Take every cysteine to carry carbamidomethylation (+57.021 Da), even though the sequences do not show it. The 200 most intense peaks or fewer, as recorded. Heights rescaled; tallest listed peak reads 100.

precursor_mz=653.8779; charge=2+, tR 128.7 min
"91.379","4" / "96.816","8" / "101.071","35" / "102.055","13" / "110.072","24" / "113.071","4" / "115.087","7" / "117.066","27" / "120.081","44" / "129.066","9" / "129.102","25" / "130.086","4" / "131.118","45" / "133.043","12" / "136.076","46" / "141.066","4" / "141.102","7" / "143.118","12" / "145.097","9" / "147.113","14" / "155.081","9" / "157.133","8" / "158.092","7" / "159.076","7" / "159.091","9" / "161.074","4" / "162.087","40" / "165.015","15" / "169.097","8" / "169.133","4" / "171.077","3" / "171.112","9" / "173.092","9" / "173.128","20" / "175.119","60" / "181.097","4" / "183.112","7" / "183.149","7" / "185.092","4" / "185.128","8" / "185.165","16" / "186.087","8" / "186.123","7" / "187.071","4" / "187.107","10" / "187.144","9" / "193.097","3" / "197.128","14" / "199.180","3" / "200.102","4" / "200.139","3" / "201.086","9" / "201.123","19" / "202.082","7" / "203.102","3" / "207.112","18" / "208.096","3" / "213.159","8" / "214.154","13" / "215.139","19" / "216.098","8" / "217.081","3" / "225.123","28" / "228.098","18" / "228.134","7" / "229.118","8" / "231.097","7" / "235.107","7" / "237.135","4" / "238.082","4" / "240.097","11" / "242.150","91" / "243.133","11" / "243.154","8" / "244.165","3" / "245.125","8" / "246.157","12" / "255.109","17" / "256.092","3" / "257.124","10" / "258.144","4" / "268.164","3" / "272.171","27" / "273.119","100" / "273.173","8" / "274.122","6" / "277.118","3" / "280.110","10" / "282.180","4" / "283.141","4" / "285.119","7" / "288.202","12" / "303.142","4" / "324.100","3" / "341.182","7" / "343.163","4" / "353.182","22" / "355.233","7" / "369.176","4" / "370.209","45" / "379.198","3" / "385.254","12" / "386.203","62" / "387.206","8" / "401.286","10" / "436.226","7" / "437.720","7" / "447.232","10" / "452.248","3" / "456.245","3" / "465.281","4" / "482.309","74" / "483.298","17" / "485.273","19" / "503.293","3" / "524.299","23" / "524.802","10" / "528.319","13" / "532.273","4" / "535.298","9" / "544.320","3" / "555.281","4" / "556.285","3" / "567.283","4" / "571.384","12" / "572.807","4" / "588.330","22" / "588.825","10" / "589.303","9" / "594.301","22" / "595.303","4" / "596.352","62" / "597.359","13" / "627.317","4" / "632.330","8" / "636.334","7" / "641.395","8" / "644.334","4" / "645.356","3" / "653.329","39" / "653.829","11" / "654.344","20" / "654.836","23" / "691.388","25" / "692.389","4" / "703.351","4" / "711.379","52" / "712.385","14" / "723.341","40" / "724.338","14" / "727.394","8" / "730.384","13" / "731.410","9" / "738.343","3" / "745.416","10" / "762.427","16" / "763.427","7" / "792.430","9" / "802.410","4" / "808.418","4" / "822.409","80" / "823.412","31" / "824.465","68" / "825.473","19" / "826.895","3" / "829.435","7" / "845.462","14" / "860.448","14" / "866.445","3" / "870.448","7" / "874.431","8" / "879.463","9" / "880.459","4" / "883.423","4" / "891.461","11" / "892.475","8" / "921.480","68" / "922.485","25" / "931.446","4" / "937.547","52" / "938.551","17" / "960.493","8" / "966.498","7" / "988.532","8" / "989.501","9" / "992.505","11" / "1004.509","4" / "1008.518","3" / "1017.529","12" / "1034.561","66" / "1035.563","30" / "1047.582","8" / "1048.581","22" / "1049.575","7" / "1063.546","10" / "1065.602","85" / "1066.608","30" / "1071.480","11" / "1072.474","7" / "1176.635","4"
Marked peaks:
175.119 → y1
288.202 → y2
385.254 → y3
482.309 → y4
596.352 → y5
711.379 → y6
824.465 → y7
937.547 → y8
1065.602 → y9
242.150 → b2
370.209 → b3
483.298 → b4
158.092 → y1-NH3
1048.581 → y9-NH3
524.299 → y9-H2O++
1176.635 → y10-NH3
588.330 → y10-H2O++
225.123 → b2-NH3
353.182 → b3-NH3
465.281 → b4-H2O
808.418 → b7-NH3
214.154 → a2
343.163 → int(LDN)
355.233 → int(QLL)
456.245 → int(LLDN)
101.071 → imm Q
243.154 → b2 M+1
524.802 → y9-H2O++ M+1
597.359 → y5 M+1
712.385 → y6 M+1
825.473 → y7 M+1
938.551 → y8 M+1
1049.575 → y9-NH3 M+1
1066.608 → y9 M+1
Sequences that fit: {"LQQLLDNPPLR": "99%"}
Molecular formula: C58H99N17O17; Theoretical neutral mass: 1305.7405 Da; Explained intensity: 32%; Backbone bonds with an ion: 9 of 10; Observed mass: 1305.741 Da; Residues the ladder does not order: L1-Q2

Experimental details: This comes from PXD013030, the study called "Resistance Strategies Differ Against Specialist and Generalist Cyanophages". Cleavage enzyme: trypsin. Acquisition details: instrument Q Exactive, fragmentation HCD.